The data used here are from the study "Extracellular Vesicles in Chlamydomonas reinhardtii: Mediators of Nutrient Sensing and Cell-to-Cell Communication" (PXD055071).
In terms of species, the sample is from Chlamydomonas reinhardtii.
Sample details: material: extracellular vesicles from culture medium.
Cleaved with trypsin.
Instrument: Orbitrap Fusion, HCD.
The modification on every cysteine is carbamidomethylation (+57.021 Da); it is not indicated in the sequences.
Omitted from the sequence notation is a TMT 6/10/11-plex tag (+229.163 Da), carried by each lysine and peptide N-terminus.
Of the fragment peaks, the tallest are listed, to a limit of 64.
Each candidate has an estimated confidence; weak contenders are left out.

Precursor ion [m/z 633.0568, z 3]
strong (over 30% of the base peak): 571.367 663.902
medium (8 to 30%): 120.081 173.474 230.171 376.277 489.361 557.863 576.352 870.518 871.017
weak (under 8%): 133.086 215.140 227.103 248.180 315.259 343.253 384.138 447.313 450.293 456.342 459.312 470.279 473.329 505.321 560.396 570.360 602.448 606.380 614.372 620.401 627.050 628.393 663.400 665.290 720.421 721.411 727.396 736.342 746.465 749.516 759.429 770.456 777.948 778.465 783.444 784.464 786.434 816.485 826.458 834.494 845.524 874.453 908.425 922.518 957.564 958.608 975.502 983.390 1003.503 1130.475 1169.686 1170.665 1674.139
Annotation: 230.171: intact tag, 315.259: a1, 343.253: b1, 376.277: y1, 456.342: b2, 470.279: b6²⁺, 505.321: y2, 557.863: y8²⁺, 571.367: b3, 576.352: y3, 606.380: y9-H2O²⁺, 627.050: p-H2O³⁺, 663.902: y10²⁺, 721.411: y11²⁺, 746.465: y5, 777.948: y12²⁺, 783.444: b5, 845.524: y6, 922.518: b6-NH3, 958.608: y7
Possible identities: {"LLDPDRLVGIAEK": 0.99}
Modifications: only the fixed ones | Chemical formula: C80[13C]8H151N19[15N]2O24 | Precursor error: +1.9 ppm | Share of listed intensity explained: 55% | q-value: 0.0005 | Species: Chlamydomonas reinhardtii | Observed mass: 1896.149 Da